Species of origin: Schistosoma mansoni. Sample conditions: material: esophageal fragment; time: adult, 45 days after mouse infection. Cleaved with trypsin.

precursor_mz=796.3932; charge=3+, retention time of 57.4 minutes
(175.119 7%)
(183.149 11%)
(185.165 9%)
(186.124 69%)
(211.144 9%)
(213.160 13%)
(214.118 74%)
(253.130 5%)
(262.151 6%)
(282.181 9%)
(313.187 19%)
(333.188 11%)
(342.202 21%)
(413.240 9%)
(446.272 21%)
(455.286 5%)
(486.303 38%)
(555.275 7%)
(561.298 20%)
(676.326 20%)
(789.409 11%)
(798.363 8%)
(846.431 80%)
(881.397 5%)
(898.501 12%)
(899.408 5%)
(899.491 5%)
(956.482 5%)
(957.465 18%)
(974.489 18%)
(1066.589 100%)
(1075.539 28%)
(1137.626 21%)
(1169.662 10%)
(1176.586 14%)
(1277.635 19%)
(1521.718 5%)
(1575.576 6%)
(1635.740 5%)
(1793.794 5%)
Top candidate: [Carbamidomethyl]-GVVPLAGTDNETTTQGLDDLASR (70%)
Precursor neutral mass: 2386.158 Da
Peak identities: 175.12 = y(1) | 183.15 = int. PL-CO | 186.12 = a(2) | 211.14 = int. PL | 214.12 = b(2) | 262.15 = y(2) | 282.18 = int. PLA | 313.19 = b(3) | 333.19 = y(3) | 446.27 = y(4) | 555.28 = int. PLAGTD | 561.30 = y(5) | 676.33 = y(6) | 789.41 = y(7) | 846.43 = y(8) | 956.48 = y(9)-H2O | 957.47 = y(9)-NH3 | 974.49 = y(9) | 1075.54 = y(10) | 1176.59 = y(11) | 1277.64 = y(12) | 1635.74 = y(15)